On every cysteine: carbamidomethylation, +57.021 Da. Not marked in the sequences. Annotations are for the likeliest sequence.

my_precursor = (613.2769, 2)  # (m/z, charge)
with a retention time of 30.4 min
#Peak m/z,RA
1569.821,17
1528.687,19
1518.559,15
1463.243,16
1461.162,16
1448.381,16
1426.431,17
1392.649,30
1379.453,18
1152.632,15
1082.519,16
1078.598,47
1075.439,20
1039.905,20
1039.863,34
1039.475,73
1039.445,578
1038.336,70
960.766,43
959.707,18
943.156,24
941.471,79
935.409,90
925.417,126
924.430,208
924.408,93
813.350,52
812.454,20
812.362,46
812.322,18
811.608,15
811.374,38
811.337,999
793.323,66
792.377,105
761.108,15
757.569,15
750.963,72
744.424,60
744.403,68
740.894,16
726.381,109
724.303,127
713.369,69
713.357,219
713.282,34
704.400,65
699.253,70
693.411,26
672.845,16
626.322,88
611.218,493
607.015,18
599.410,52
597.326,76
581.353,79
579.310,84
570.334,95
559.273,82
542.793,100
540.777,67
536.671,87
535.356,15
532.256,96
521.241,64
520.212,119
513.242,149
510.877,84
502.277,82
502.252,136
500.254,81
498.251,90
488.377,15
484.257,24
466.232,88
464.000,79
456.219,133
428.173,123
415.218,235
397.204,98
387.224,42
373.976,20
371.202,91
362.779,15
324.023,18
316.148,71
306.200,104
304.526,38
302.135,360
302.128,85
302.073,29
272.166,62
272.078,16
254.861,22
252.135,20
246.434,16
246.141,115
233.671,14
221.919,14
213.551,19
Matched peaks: y2 (272.166), b3 (302.135), int. DIS (316.148), a4 (387.224), b4-H2O (397.204), b4 (415.218), y4-H3PO4 (456.219), b5 (502.252), y5-H3PO4 (513.242), b6-H2O (597.326), y5 (611.218), y6-H3PO4 (626.322), y7-H3PO4 (713.357), y6 (724.303), y7-H2O (793.323), y7 (811.337), y8 (924.408), y9-H3PO4 (941.471), y9 (1039.445)
Best hit: SVDISLGDS[+79.9663]PR (prob. 99%)
Formula: C47H81N14O22P | Calculated monoisotopic mass: 1224.5387 Da | Explained intensity: 50% | Cleavages seen: 6 of 10 | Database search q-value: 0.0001 | Protein's organism: Homo sapiens | Precursor neutral mass: 1224.539 Da | Residues the ladder does not order: S1-V2, G7-S9, P10-R11

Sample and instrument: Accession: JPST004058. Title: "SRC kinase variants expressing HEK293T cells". Sample: Homo sapiens. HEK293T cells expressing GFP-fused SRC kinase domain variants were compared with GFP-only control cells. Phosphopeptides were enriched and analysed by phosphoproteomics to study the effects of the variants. Protease: trypsin.